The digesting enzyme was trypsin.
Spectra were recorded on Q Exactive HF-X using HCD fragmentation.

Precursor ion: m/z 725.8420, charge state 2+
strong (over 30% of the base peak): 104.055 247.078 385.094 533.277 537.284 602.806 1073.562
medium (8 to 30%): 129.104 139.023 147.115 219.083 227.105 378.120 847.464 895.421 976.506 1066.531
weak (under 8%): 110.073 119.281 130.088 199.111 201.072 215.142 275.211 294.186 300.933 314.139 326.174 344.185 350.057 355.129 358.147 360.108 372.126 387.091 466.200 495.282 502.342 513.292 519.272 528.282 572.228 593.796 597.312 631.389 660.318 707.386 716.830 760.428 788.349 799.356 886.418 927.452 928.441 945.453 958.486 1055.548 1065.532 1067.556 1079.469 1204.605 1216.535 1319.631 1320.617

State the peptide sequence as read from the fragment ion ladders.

Neutral precursor mass: 1449.669 Da, from m/z 725.8420 at charge 2+.

Take water plus a proton (19.018) as the start and read the y series from the C-terminus:
y1 147.115: +128.097 = K
y2 275.211: +128.096 = K
y4 502.342: +227.131 = possibly A + R, or L/I + N, or Q + V
y5 631.389: +129.047 = E
y6 760.428: +129.039 = E
y7 847.464: +87.036 = S
y8 976.506: +129.042 = E
y9 1073.562: +97.056 = P
y10 1204.605: +131.043 = M
y11 1319.631: +115.026 = D
End of the y ladder to MH+: 131.05 = M

From the N-terminus, the b series, with one proton (1.007) as its origin:
b2 247.078: +246.071 = possibly D + M
b3 378.120: +131.042 = M

Sequence with mass gaps: MDMPESEE[gap 227.131]KK.

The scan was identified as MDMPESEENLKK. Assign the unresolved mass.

- NL: calculated 227.127, observed 227.131
Peptide mass: 1449.648 Da (calculated).

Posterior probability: 99%
Fragment assignments: y1 (147.115) | y2 (275.211) | y4 (502.342) | y5 (631.389) | y6 (760.428) | y7 (847.464) | y8 (976.506) | y9 (1073.562) | y9²⁺ (537.284) | y10 (1204.605) | y10²⁺ (602.806) | y11 (1319.631) | y11²⁺ (660.318) | b2 (247.078) | b3 (378.120) | y1-H2O (129.104) | y1-NH3 (130.088) | y9-H2O (1055.548) | y9-H2O²⁺ (528.282) | y10-H2O²⁺ (593.796) | b3-H2O (360.108) | a2 (219.083) | prec-H2O²⁺ (716.830) | internal PE-CO (199.111) | internal PE (227.105) | internal PES (314.139) | internal MPE (358.147) | internal PESEE (572.228) | imm. M (104.055)